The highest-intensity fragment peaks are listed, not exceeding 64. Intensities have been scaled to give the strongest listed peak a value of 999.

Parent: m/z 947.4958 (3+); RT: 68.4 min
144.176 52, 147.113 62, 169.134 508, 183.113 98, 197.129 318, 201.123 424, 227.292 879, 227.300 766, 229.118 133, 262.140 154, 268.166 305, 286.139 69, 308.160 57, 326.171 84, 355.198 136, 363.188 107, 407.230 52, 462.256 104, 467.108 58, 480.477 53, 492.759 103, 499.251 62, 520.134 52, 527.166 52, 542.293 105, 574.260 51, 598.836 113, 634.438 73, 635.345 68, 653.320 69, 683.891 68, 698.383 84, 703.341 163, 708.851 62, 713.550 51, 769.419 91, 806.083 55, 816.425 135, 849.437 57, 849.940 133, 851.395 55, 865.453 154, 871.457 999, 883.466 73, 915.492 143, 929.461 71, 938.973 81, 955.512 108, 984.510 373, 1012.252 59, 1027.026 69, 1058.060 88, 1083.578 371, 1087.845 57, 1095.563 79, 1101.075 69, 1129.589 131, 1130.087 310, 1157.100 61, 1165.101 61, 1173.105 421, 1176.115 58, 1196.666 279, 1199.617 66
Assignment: EVPVASGSGFIVSEDGLIVTNAHVVTN[Deamidated]K
Posterior probability: 99%
Chemical formula: C125H202N32O43 | Mass error: +1.8 ppm | Intensity explained: 56% | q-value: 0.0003 | From protein: Serine protease HTRA1 (HTRA1, Q92743) | Residues: 198-225 | Taxon: Homo sapiens | Neutral mass: 2839.466 Da | Stretches of unproven order: E1-V2, V4-A5, S8-F10, I11-V12, S13-D15, G16-L17, H23-V24
Ions assigned: 871.46 y(26)^3; 201.12 a(2); 1173.11 y(23)^2; 984.51 y(9); 1083.58 y(10); 1130.09 y(22)^2 iso1; 268.17 PVA internal; 1196.67 y(11); 865.45 y(8)-18; 262.14 y(2); 355.20 PVAS internal; 229.12 b(2); 1129.59 y(22)^2; 598.84 y(11)^2; 955.51 y(18)^2; 363.19 y(3); 542.29 y(10)^2; 462.26 y(4); 492.76 y(9)^2; 769.42 y(7); 698.38 y(6); 326.17 b(3); 883.47 y(8); 286.14 DGL internal; 1101.08 y(21)^2; 683.89 y(13)^2; 1199.62 y(24)-18^2; 499.25 PVASGS internal; 147.11 y(1); 849.44 y(16)^2; 308.16 b(3)-18; 407.23 b(4)-18

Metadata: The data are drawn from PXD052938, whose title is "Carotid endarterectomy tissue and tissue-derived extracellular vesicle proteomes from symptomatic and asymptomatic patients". Biological source: Homo sapiens. The proteins had been digested by trypsin. The spectra come from Orbitrap Exploris 480, and fragmentation was by HCD.